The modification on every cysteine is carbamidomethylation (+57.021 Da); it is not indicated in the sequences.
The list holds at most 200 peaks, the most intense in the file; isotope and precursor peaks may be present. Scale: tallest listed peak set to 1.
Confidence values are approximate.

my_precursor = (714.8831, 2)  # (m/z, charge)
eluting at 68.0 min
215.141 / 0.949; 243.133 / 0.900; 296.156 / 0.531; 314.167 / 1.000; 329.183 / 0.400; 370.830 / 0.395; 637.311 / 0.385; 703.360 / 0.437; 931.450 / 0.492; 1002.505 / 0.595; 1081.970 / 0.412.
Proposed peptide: ELALAVEAGDIEAK
Match confidence: probable
Modified residues: none
Molecular formula: C62H105N15O23
Mass error: +0.6 ppm
Intensity explained: 74%
Bonds covered: 4 of 13
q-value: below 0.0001
Taxon: Streptococcus pneumoniae
Measured neutral mass: 1427.752 Da
Peak annotations:
ion	m/z
a2+	215.141
b2+	243.133
b3-H2O+	296.156
b3+	314.167
y3-H2O+	329.183
y7+	703.360
y10+	1002.505

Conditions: The study's record names Streptococcus pneumoniae TIGR4 and Streptococcus pneumoniae D39. Cell lysates of Streptococcus pneumoniae strains TIGR4, a TIGR4 prp deletion mutant and D39 were fractionated by size-exclusion chromatography to identify an unknown protease. Protein bands from SDS-PAGE of the collected fractions were excised and identified by LC-MS/MS. Recorded for this sample: strain: D39; genotype: wild type; material: cell lysate; extract: size-exclusion fractions 4-5, >10 kDa, SDS-PAGE band. The proteins had been digested by trypsin. Acquisition instrument: Q Exactive HF.